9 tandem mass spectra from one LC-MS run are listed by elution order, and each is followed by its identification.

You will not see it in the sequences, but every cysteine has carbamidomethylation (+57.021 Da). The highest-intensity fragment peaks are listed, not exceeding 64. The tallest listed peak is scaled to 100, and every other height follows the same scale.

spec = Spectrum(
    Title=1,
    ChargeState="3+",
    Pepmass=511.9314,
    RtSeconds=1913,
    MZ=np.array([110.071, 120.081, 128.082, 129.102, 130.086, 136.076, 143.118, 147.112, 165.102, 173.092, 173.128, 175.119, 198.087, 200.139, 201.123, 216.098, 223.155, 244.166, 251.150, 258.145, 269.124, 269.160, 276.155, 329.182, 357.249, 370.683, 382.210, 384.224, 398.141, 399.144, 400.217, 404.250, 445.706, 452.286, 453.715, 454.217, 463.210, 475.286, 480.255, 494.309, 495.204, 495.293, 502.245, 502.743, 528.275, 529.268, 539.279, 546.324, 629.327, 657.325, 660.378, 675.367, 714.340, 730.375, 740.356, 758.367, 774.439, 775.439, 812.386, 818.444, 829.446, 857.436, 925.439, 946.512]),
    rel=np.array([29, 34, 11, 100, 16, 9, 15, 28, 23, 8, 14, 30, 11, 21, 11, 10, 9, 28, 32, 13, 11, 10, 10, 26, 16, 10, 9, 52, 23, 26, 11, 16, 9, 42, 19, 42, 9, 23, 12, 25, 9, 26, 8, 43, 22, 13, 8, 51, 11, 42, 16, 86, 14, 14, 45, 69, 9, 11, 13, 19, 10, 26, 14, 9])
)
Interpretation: GGTAAVMQSAATANKR
Assignment confidence: 90%
Modifications: none
Chemical formula: C61H108N22O22S
Bonds covered: 6 of 15
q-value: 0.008
Observed mass: 1532.772 Da
Fragment ions: y1 175.12 | y8 818.44 | y6 660.38 | y15-NH3++ 730.38 | b4-H2O 269.12 | b3-H2O 198.09 | b3 216.10 | y9 946.51 | y10++ 539.28

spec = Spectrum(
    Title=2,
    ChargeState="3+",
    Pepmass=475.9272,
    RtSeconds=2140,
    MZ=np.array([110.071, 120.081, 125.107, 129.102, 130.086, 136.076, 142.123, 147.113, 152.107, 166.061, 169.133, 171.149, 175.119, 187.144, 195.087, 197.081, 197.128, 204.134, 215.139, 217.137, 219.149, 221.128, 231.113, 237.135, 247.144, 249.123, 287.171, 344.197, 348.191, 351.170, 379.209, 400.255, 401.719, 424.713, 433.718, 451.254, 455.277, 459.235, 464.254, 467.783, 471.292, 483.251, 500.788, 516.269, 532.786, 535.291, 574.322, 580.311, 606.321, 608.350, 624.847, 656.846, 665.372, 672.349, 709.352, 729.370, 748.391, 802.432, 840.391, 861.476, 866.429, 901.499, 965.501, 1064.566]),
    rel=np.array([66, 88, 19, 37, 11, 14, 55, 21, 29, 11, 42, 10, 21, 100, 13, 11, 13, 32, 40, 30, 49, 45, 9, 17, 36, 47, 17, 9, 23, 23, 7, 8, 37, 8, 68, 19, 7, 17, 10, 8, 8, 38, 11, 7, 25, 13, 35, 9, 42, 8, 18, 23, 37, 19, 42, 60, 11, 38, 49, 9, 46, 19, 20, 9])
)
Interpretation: LTFVVHGHALM[Oxidation]GK
Assignment confidence: 99%
Modifications: oxidation on M11
Chemical formula: C65H104N18O16S
Bonds covered: 12 of 12
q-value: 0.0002
Observed mass: 1424.760 Da
Fragment ions: a2 187.14 | immonium F 120.08 | y8++ 433.72 | immonium H 110.07 | y7 729.37 | int. FV-CO 219.15 | int. TF 249.12 | y8 866.43 | int. TF-CO 221.13 | y11++ 606.32 | b2 215.14 | y8-CH4SO 802.43 | y9++ 483.25 | y1-H2O 129.10 | y8-CH4SO++ 401.72 | y7-CH4SO 665.37 | int. FV 247.14 | y11-CH4SO++ 574.32 | y2 204.13 | y10++ 532.79 | int. TFV 348.19 | y12++ 656.85 | y3 351.17 | y1 147.11 | y9 965.50 | y9-CH4SO++ 451.25 | y9-CH4SO 901.50 | y6 672.35 | y12-CH4SO++ 624.85 | int. VH 237.14 | y3-CH4SO 287.17 | b2-H2O 197.13 | y5 535.29 | int. HG 195.09 | y10-CH4SO++ 500.79 | y1-NH3 130.09 | y4 464.25 | int. TF-H2O 231.11 | y10 1064.57 | b3-H2O 344.20 | y5-CH4SO 471.29 | y6-CH4SO 608.35 | y4-CH4SO 400.26 | int. GHAL 379.21

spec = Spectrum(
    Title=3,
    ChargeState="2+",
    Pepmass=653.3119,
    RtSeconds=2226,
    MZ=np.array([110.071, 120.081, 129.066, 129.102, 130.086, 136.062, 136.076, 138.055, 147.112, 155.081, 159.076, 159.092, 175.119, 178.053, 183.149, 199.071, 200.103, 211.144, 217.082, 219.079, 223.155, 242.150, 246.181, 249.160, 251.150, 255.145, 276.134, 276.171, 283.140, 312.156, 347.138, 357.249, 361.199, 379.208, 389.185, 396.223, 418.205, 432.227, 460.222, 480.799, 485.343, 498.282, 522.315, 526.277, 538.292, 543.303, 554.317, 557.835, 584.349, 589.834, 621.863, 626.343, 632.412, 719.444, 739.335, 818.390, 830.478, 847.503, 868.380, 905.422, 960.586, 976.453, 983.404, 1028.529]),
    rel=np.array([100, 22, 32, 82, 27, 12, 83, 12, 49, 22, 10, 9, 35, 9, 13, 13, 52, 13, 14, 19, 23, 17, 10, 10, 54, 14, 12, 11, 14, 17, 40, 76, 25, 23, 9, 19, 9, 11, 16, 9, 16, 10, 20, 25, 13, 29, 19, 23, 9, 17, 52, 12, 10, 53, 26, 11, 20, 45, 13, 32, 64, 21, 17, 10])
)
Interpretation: ESLASENVDDVK
Assignment confidence: 90%
Modifications: none
Chemical formula: C53H88N14O24
Bonds covered: 6 of 11
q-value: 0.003
Observed mass: 1304.609 Da
Fragment ions: y1-H2O 129.10 | y1 147.11 | y8 905.42 | y1-NH3 130.09 | y9 976.45 | b3-H2O 312.16 | b2 217.08 | b2-H2O 199.07 | y7 818.39 | y2 246.18
Further peaks fit a co-eluting peptide: GAAM[Oxidation]LQSFKPIK, charge 2, m/z 653.86; its peaks: b2 129.07 | b3 200.10 | b4 347.14 | y3 357.25 | b5 460.22 | y4 485.34 | y5 632.41 | y6 719.44 | y7 847.50 | y8 960.59

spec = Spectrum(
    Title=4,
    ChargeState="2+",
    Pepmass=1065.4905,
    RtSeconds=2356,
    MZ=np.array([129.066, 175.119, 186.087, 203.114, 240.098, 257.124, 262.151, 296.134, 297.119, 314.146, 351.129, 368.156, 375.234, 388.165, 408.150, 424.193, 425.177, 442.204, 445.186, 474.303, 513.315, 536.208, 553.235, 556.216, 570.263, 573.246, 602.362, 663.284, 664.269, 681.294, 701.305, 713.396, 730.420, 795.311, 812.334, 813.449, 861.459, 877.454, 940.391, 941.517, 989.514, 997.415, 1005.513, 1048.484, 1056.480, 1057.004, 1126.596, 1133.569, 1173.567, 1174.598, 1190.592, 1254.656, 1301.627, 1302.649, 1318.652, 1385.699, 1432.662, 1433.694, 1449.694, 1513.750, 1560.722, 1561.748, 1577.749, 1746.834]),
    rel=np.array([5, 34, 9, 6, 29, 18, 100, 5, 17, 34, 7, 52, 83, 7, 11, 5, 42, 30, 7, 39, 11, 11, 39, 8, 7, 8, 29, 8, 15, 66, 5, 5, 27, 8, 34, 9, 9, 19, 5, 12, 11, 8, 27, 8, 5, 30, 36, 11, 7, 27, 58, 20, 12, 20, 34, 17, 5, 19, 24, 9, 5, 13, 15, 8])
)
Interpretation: [Gln->pyro-Glu]-QQQGQQMQGQQM[Oxidation]QQVISR
Assignment confidence: 99%
Modifications: cyclisation to pyroglutamate on the N-terminus and oxidation on M12
Chemical formula: C84H140N30O31S2
Bonds covered: 16 of 17
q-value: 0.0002
Observed mass: 2128.966 Da
Fragment ions: y2 262.15 | y3 375.23 | b6 681.29 | y10 1190.59 | b3 368.16 | b4 425.18 | b5 553.24 | y4 474.30 | y10-CH4SO 1126.60 | y11 1318.65 | int. QQG 314.15 | y1 175.12 | b7 812.33 | int. QQGQ 442.20 | b2 240.10 | y5 602.36 | y6 730.42 | y8 1005.51 | y12 1449.69 | y11-CH4SO 1254.66 | y7 877.45 | int. QQ 257.12 | y12-CH4SO 1385.70 | b6-NH3 664.27 | y13 1577.75 | y8-CH4SO 941.52 | y11-NH3 1301.63 | b4-NH3 408.15 | b5-NH3 536.21 | y9 1133.57 | y13-CH4SO 1513.75 | int. QG 186.09 | b9 997.42 | b6-H2O 663.28 | b7-NH3 795.31 | b3-NH3 351.13 | int. QQM 388.17 | y10-NH3 1173.57 | int. GQQM 445.19 | b8 940.39 | y13-NH3 1560.72 | precursor-H2O++ 1056.48 | y12-NH3 1432.66 | y6-NH3 713.40

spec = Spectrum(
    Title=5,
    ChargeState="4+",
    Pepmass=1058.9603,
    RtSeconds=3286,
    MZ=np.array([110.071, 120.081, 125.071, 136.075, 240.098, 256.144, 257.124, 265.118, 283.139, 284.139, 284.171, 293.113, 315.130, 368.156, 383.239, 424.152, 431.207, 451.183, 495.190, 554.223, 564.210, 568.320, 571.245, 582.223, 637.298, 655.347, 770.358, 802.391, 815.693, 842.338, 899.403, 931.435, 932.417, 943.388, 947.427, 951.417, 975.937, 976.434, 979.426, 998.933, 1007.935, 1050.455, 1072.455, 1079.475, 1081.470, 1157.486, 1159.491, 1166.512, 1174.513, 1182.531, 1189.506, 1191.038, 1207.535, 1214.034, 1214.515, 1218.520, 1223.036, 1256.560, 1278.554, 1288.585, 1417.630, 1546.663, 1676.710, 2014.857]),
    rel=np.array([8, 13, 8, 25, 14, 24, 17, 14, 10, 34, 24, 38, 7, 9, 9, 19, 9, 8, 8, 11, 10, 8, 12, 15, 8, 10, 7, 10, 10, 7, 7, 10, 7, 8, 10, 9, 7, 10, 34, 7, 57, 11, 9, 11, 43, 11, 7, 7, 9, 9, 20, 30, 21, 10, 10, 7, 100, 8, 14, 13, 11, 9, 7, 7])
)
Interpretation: YEMASPYTFQGEQQQPWFGPGQEEEVEEEM[Oxidation]SGQVHK
Assignment confidence: 99%
Modifications: oxidation on M30
Chemical formula: C185H262N46O65S2
Bonds covered: 22 of 35
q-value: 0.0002
Observed mass: 4231.812 Da
Fragment ions: y21++ 1223.04 | y18++ 1007.94 | y19++ 1081.47 | b2 293.11 | y17++ 979.43 | int. PW 284.14 | y21-CH4SO++ 1191.04 | immonium Y 136.08 | int. PW-CO 256.14 | y2 284.17 | y10 1189.51 | b3 424.15 | int. QQ 257.12 | b5 582.22 | a2 265.12 | y22-NH3++ 1278.55 | immonium F 120.08 | y11 1288.59 | y12 1417.63 | y21+++ 815.69 | y17-CH4SO++ 947.43 | y21-NH3++ 1214.52 | b5-H2O 564.21 | y7 802.39 | int. PGQ 283.14 | y8 931.44 | y21-H2O++ 1214.03 | y18-CH4SO++ isotope 976.43 | y6 655.35 | y20++ 1174.51 | b9-H2O 1072.46 | int. PWF 431.21 | y3 383.24 | y13 1546.66 | b4 495.19 | y5 568.32 | int. PYTFQ 637.30 | b8 943.39 | immonium H 110.07 | y18 2014.86 | y18-H2O++ 998.93 | b10 1218.52 | b7 842.34 | y18-CH4SO++ 975.94 | int. QGE 315.13

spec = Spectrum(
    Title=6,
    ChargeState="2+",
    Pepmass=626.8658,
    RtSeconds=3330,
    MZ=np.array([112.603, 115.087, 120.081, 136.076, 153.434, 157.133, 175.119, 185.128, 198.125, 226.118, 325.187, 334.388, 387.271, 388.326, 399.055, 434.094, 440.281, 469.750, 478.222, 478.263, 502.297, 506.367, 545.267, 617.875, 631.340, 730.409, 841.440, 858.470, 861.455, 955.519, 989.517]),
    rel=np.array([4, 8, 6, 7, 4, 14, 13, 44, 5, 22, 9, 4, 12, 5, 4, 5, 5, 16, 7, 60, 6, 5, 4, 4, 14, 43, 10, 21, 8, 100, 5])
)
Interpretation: LALPQVEDIVR
Assignment confidence: 99%
Modifications: none
Chemical formula: C56H97N15O17
Bonds covered: 8 of 10
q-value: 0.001
Observed mass: 1251.717 Da
Fragment ions: y8 955.52 | y8++ 478.26 | b2 185.13 | y6 730.41 | int. PQ 226.12 | y7 858.47 | y8-NH3++ 469.75 | y5 631.34 | a2 157.13 | y1 175.12 | y3 387.27 | y7-NH3 841.44 | int. PQV 325.19 | y4 502.30 | int. PQ-CO 198.13

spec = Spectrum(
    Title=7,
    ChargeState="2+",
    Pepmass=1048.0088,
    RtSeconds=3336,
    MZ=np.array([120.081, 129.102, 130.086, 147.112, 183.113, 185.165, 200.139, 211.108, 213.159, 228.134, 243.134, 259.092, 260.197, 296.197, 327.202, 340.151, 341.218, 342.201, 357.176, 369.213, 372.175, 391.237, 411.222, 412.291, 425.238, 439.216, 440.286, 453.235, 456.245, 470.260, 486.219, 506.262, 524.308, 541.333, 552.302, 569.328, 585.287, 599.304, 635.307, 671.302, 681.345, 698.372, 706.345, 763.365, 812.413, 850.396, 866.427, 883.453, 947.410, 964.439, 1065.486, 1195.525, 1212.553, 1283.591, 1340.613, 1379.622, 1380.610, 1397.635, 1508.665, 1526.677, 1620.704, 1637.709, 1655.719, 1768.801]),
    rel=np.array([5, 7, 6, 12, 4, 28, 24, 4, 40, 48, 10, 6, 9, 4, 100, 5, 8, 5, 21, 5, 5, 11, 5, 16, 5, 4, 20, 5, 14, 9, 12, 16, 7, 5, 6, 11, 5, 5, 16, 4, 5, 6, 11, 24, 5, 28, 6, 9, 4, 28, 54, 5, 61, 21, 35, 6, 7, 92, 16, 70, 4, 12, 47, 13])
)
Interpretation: VLNLEEGGAFTNSGAEDMLK
Assignment confidence: 99%
Modifications: none
Chemical formula: C89H143N23O33S
Bonds covered: 18 of 19
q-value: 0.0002
Observed mass: 2094.003 Da
Fragment ions: b3 327.20 | y14 1397.64 | y15 1526.68 | y11 1212.55 | y10 1065.49 | int. LN 228.13 | y16 1655.72 | b2 213.16 | y13 1340.61 | a2 185.17 | y9 964.44 | y8 850.40 | y7 763.37 | int. LN-CO 200.14 | y12 1283.59 | int. NLE 357.18 | b4 440.29 | y4 506.26 | a4 412.29 | y5 635.31 | y15-H2O 1508.67 | y17 1768.80 | y16-H2O 1637.71 | y1 147.11 | int. NLEE 486.22 | y6 706.35 | b5 569.33 | y3 391.24 | int. LE 243.13 | y2 260.20 | int. LNLE 470.26 | b9 883.45 | int. LNL 341.22 | y14-NH3 1380.61 | y1-H2O 129.10 | b5-NH3 552.30 | y14-H2O 1379.62 | y1-NH3 130.09 | int. EE 259.09 | b6 698.37 | b9-NH3 866.43 | y11-NH3 1195.53 | int. LEE 372.18 | b6-NH3 681.35 | immonium F 120.08 | b8 812.41 | a5 541.33 | y9-NH3 947.41

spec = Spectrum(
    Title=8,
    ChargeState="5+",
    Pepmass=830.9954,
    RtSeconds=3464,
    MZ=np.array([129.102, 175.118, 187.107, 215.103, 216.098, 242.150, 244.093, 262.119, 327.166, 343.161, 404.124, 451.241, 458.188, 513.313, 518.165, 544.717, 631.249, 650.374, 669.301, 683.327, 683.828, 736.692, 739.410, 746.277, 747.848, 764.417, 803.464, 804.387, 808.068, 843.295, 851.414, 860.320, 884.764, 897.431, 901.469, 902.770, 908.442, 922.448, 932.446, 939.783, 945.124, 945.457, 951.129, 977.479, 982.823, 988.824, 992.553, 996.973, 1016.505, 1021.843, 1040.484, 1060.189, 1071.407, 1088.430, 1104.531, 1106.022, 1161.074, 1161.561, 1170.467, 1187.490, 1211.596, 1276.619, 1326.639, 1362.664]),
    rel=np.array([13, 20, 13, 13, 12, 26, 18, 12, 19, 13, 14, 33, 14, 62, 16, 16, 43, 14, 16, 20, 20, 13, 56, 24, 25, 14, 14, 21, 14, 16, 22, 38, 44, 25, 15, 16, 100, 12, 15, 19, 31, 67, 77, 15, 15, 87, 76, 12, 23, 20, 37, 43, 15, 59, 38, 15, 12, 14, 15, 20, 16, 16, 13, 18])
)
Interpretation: NECNLDNLDVLQATETIKSEAGQIEYWDHNHPQIR
Assignment confidence: 99%
Modifications: only the fixed ones
Chemical formula: C177H272N52O62S
Bonds covered: 27 of 34
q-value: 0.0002
Observed mass: 4149.941 Da
Fragment ions: y23+++ 908.44 | y25+++ 988.82 | y24+++ 951.13 | y4 513.31 | b9 1088.43 | y22+++ 884.76 | b5 631.25 | y27+++ 1060.19 | b7 860.32 | y18++ 1104.53 | y17++ 1040.48 | y7++ 451.24 | int. LQ 242.15 | y11++ 747.85 | b6 746.28 | y8 1016.51 | y12++ 804.39 | y10++ isotope 683.83 | b10 1187.49 | y26+++ 1021.84 | y10++ 683.33 | y1 175.12 | b2 244.09 | b4 518.17 | b7-NH3 843.30 | y20++ 1211.60 | y15++ 932.45 | y7 901.47 | b10-NH3 1170.47 | b9-NH3 1071.41 | b3 404.12 | y6 764.42 | y5 650.37 | int. DNLD 458.19 | y20+++ 808.07 | int. DV-CO 187.11 | int. NLD 343.16 | y22++ 1326.64 | int. DV 215.10 | y18+++ 736.69 | a2 216.10 | y19++ 1161.07 | y16++ 996.97
Further peaks fit a co-eluting peptide: GGFLFM[Oxidation]PGVPEPIQR, charge 2, m/z 830.93; its peaks: b3 262.12 | b6 669.30 | y6 739.41 | b9 922.45 | y9 992.55

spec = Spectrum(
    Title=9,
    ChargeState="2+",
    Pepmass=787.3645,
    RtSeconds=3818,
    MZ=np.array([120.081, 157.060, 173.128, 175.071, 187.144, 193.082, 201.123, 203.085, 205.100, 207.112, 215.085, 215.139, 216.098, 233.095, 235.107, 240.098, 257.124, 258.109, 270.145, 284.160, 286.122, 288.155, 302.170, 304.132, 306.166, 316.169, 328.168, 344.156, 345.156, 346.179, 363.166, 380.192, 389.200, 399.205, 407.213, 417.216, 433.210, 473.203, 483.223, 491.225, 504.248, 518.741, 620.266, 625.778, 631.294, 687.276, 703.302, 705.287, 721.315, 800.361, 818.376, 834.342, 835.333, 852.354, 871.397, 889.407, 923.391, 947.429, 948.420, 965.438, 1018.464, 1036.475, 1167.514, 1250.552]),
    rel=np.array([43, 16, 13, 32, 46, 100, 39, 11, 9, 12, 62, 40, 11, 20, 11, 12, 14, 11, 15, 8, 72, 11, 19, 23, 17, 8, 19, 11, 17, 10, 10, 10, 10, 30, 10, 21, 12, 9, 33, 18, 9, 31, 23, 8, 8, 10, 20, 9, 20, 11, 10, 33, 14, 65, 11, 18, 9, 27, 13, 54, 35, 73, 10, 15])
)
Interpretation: FSQQETMLAMTLSS
Assignment confidence: 99%
Modifications: none
Chemical formula: C66H108N16O24S2
Bonds covered: 11 of 13
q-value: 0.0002
Observed mass: 1572.714 Da
Fragment ions: y2 193.08 | b9 1036.48 | int. AMT-H2O 286.12 | b7 852.35 | int. TM-H2O 215.09 | b8 965.44 | int. TL-CO 187.14 | immonium F 120.08 | int. TL 215.14 | int. LS 201.12 | b9-H2O 1018.46 | b7-H2O 834.34 | y2-H2O 175.07 | b8-H2O 947.43 | b5 620.27 | int. AMT 304.13 | int. TMLA 417.22 | int. TM 233.10 | b6-H2O 703.30 | b6 721.32 | int. TLS 302.17 | int. TML-H2O 328.17 | b4 491.23 | y3 306.17 | b3-H2O 345.16 | b11-H2O 1250.55 | b7-NH3 835.33 | int. QQ 257.12 | int. LS-CO 173.13 | b8-NH3 948.42 | a2 207.11 | int. QE-H2O 240.10 | int. MTLS 433.21 | int. SQQ 344.16 | y3-H2O 288.16 | int. SQ 216.10 | int. QE 258.11 | int. AM 203.09 | b2 235.11 | y4-H2O 389.20 | b3 363.17 | b10 1167.51 | y4 407.21 | int. TML 346.18 | int. TM-CO 205.10 | int. MLA 316.17 | int. TLS-H2O 284.16

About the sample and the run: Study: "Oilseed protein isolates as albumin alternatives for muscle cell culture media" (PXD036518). The study tests bulk oilseed protein isolates from rapeseed, cottonseed and soybean as cheap replacements for recombinant albumin in serum-free media for bovine muscle stem cells. The isolates were characterized by shotgun proteomics to relate their protein composition to their function in culture. The digestion used trypsin. The instrument in this experiment was Orbitrap Exploris 480; ions were fragmented by HCD.